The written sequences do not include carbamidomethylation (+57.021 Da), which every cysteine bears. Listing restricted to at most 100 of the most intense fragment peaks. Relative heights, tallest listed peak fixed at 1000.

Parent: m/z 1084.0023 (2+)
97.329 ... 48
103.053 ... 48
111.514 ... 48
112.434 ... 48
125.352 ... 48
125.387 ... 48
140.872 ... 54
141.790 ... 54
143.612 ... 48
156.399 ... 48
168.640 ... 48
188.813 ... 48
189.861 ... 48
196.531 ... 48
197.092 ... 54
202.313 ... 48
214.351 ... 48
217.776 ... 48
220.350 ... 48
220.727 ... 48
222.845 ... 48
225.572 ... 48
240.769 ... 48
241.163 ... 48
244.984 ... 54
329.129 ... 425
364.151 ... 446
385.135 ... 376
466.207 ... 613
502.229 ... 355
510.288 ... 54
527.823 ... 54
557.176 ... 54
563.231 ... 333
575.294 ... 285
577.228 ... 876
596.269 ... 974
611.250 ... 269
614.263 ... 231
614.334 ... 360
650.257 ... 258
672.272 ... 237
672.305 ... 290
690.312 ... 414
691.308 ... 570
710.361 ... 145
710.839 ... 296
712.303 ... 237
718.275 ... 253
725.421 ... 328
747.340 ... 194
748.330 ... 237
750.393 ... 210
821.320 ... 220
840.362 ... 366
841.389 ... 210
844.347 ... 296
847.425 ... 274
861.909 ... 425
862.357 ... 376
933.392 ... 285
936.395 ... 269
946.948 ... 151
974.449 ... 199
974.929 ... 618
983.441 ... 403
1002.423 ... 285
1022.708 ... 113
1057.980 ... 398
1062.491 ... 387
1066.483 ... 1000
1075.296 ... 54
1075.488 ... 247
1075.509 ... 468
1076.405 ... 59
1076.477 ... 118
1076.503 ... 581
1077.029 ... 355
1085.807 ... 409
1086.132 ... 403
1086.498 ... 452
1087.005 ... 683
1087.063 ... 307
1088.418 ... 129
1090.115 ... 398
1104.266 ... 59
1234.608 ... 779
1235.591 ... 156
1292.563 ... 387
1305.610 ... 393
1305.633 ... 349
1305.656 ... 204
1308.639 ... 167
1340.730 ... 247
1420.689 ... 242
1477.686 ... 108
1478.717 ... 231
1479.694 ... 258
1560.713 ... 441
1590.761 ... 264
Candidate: TTQDMLGDASSNVHMQYLR (good)
Modified residues: none
Elemental formula: C89H143N27O32S2
Bonds covered: 7 of 18
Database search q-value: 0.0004
Measured neutral mass: 2165.990 Da
Fragment matches: 577.228: b(5), 1234.608: y(10), 690.312: b(6), 862.357: b(8), 1305.633: y(11), 710.839: y(12)++, 844.347: b(8)-H2O, 672.305: b(6)-H2O, 933.392: b(9), 1002.423: b(10)-H2O, 847.425: y(6), 1590.761: y(14), 1075.488: precursor-NH3++, 1420.689: y(12), 974.449: y(17)-NH3++, 747.340: b(7), 710.361: y(5), 1477.686: y(13)

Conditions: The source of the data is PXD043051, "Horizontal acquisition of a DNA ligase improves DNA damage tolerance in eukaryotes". The sample was taken from Adineta vaga. The sample: material: whole animal soluble protein extract. The peptides come from proteins digested with trypsin. MS used: timsTOF Pro.